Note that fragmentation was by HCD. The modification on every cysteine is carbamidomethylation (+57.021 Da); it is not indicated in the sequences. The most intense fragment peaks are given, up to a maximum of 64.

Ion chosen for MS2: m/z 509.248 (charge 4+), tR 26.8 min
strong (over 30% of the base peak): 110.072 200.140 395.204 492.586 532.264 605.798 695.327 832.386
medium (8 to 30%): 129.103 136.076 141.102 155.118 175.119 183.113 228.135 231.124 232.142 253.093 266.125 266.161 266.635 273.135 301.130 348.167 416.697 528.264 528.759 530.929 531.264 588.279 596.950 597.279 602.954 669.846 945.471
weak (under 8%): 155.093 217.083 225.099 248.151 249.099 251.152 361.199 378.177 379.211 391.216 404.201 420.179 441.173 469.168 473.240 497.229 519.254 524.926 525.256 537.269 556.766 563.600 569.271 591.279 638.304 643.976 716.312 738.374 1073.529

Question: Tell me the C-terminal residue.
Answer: Arginine, symbol R.

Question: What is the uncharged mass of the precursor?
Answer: It is 2032.963 Da, since (m/z − 1.00728) × 4 gives that value.

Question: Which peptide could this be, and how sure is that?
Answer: NITDDHKHQIHYHYGR
How sure: 0.99

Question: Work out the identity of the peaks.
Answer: 175.119 y(1), 232.142 y(2), 395.204 y(3), 532.264 y(4), 266.635 y(4)++, 695.327 y(5), 348.167 y(5)++, 832.386 y(6), 416.697 y(6)++, 945.471 y(7), 473.240 y(7)++, 1073.529 y(8), 537.269 y(8)++, 605.798 y(9)++, 404.201 y(9)+++, 669.846 y(10)++, 738.374 y(11)++, 492.586 y(11)+++, 530.929 y(12)+++, 569.271 y(13)+++, 602.954 y(14)+++, 228.135 b(2), 378.177 y(3)-NH3, 528.759 y(8)-NH3++, 597.279 y(9)-NH3++, 200.140 a(2), 217.083 internal TD, 225.099 internal DH-CO, 251.152 internal IH, 253.093 internal DH, 266.125 internal HQ, 266.161 internal HK, 273.135 internal HY-CO, 301.130 internal HY, 379.211 internal HQI, 469.168 internal TDDH, 110.072 imm(H), 136.076 imm(Y), 531.264 y(12)+++ iso1

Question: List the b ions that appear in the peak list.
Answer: b2.

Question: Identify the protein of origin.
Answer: Interferon-induced protein with tetratricopeptide repeats 5 (IFIT5, Q13325), residues 369 to 384.